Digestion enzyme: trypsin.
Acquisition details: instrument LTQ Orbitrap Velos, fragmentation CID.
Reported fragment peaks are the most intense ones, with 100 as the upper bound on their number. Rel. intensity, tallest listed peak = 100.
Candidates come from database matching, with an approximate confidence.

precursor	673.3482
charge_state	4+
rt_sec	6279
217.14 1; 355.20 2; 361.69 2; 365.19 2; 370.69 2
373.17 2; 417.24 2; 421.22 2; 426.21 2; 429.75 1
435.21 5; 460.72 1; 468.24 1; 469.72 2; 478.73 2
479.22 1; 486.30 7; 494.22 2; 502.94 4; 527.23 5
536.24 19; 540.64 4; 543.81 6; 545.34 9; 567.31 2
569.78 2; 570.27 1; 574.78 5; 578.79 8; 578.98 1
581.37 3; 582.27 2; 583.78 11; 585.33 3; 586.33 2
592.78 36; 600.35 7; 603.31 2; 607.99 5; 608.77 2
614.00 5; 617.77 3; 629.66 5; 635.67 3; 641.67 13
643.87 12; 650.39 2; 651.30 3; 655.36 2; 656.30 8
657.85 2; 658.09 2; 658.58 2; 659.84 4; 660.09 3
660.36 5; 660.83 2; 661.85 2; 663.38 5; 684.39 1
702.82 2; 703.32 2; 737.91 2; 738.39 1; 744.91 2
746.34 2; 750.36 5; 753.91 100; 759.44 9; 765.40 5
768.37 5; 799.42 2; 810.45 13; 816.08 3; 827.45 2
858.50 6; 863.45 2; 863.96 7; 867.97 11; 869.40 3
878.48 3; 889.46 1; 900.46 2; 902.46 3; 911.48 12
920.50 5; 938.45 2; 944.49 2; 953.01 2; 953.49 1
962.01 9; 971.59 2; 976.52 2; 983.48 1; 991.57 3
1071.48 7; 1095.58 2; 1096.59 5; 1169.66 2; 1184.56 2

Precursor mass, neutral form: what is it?
The expression (m/z − 1.00728) × 4 evaluates to 2689.364 Da.

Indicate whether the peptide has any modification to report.
None.

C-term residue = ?
R = arginine.

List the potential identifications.
1. MIHAESVTSDLYGSLDLVVDKLER [99%]

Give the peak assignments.
a2 = 217.14; int(GSLD) = 373.17; b8-H2O++ = 426.21; y7++ = 429.75; b8++ = 435.21; b9-H2O++ = 469.72; b9++ = 478.73; y8++ = 486.30; y13+++ = 502.94; b10-H2O++ = 527.23; b10++ = 536.24; y14+++ = 540.64; y9++ = 543.81; y4 = 545.34; y15+++ = 578.98; b5 = 582.27; b11-H2O++ = 583.78; b11++ = 592.78; y10++ = 600.35; y16+++ = 607.99; y17+++ = 641.67; y11++ = 643.87; y5 = 660.36; y12-H2O++ = 663.38; b13++ = 702.82; b13++ isotope = 703.32; y13-H2O++ = 744.91; b14++ = 746.34; b7-H2O = 750.36; y13++ = 753.91; y6 = 759.44; b7 = 768.37; y14++ = 810.45; y22+++ = 816.08; y7 = 858.50; y15++ = 867.97; y16++ = 911.48; y17-H2O++ = 953.01; y17-NH3++ = 953.49; y17++ = 962.01; y8 = 971.59; b10 = 1071.48; b11 = 1184.56

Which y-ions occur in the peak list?
y4, y5, y6, y7, y8, y9, y10, y11, y13, y14, y15, y16, y17 and y22.